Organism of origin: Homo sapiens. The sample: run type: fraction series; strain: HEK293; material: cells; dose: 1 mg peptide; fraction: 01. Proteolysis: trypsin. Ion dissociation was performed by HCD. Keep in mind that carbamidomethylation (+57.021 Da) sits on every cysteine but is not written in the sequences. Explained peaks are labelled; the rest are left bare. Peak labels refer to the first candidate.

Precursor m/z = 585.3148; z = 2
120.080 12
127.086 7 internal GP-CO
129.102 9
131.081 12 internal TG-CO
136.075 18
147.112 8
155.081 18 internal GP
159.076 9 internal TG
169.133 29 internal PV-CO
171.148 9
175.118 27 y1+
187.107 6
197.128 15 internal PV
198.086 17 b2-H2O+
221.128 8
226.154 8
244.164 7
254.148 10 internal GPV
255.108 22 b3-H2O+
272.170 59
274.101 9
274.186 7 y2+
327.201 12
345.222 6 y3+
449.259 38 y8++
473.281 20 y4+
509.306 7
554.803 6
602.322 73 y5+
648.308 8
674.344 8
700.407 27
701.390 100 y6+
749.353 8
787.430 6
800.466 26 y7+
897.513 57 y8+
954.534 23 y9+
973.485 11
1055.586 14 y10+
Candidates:
1. [+43.0058]-ATGPVVEQAVR (confidence 0.99)
Modifications: carbamylation on the N-terminus
Elemental formula: C49H84N16O17
Calculated monoisotopic mass: 1168.6200 Da
Error: -4.3 ppm
Intensity explained: 68%